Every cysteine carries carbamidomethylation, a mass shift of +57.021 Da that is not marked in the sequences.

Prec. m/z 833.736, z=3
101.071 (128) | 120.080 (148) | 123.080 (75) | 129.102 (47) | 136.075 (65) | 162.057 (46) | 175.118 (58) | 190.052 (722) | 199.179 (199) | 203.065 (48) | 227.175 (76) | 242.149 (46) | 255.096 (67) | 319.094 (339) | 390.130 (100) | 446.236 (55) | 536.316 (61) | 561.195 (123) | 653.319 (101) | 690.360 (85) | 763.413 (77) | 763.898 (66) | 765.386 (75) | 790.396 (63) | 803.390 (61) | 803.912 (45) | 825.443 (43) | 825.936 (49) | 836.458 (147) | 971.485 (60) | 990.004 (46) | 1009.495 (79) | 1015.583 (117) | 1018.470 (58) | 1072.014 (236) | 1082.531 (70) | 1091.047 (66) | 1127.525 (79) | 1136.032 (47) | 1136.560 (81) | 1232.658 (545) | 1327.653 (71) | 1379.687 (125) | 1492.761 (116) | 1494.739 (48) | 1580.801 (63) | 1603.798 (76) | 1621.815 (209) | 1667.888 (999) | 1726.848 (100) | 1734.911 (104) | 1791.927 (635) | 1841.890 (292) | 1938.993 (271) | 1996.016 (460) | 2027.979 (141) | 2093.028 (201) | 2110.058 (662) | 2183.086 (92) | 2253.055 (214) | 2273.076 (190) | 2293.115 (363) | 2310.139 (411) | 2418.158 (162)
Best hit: [Acetyl]-M[Oxidation]EANGFGLQNFPELKNDTFLR
P(correct): 99%
Modifications: acetylation on the N-terminus and oxidation on M1 | Chemical formula: C111H167N29O35S | Theoretical neutral mass: 2498.1900 Da | Explained intensity: 58% | Bonds covered: 13 of 20 | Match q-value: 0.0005 | Protein match: Uroporphyrinogen decarboxylase (Urod, P70697) | Position in protein: 1-21 | Residues whose order the peaks leave open: Q9-N10, P12-K15, N16-D17, T18-L20
Peak assignments:
101.071 (128) "Imm-Q" | 120.080 (148) "Imm-F" | 123.080 (75) "unknown" | 129.102 (47) "unknown" | 136.075 (65) "unknown" | 162.057 (46) "a1" | 175.118 (58) "y1" | 190.052 (722) "b1" | 199.179 (199) "unknown" | 203.065 (48) "unknown" | 227.175 (76) "unknown" | 242.149 (46) "int(LQ)" | 255.096 (67) "b2-CH4SO" | 319.094 (339) "b2" | 390.130 (100) "b3" | 446.236 (55) "int(FGLQ)" | 536.316 (61) "y4" | 561.195 (123) "b5" | 653.319 (101) "unknown" | 690.360 (85) "y11(2+)" | 763.413 (77) "unknown" | 763.898 (66) "unknown" | 765.386 (75) "y6" | 790.396 (63) "unknown" | 803.390 (61) "unknown" | 803.912 (45) "unknown" | 825.443 (43) "unknown" | 825.936 (49) "unknown" | 836.458 (147) "unknown" | 971.485 (60) "unknown" | 990.004 (46) "y17-NH3(2+)" | 1009.495 (79) "unknown" | 1015.583 (117) "unknown" | 1018.470 (58) "unknown" | 1072.014 (236) "unknown" | 1082.531 (70) "y19-NH3(2+)" | 1091.047 (66) "y19(2+)" | 1127.525 (79) "unknown" | 1136.032 (47) "unknown" | 1136.560 (81) "unknown" | 1232.658 (545) "y10" | 1327.653 (71) "unknown" | 1379.687 (125) "unknown" | 1492.761 (116) "unknown" | 1494.739 (48) "unknown" | 1580.801 (63) "unknown" | 1603.798 (76) "y13-H2O" | 1621.815 (209) "y13" | 1667.888 (999) "unknown" | 1726.848 (100) "unknown" | 1734.911 (104) "y14" | 1791.927 (635) "y15" | 1841.890 (292) "unknown" | 1938.993 (271) "y16" | 1996.016 (460) "y17" | 2027.979 (141) "unknown" | 2093.028 (201) "y18-NH3" | 2110.058 (662) "y18" | 2183.086 (92) "unknown" | 2253.055 (214) "unknown" | 2273.076 (190) "unknown" | 2293.115 (363) "y20-NH3" | 2310.139 (411) "y20" | 2418.158 (162) "unknown"

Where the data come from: The study's record names Homo sapiens and Mus musculus. The proteins had been digested by trypsin. Multiply charged fragments may be listed at their singly charged m/z, since the data were charge-deconvoluted.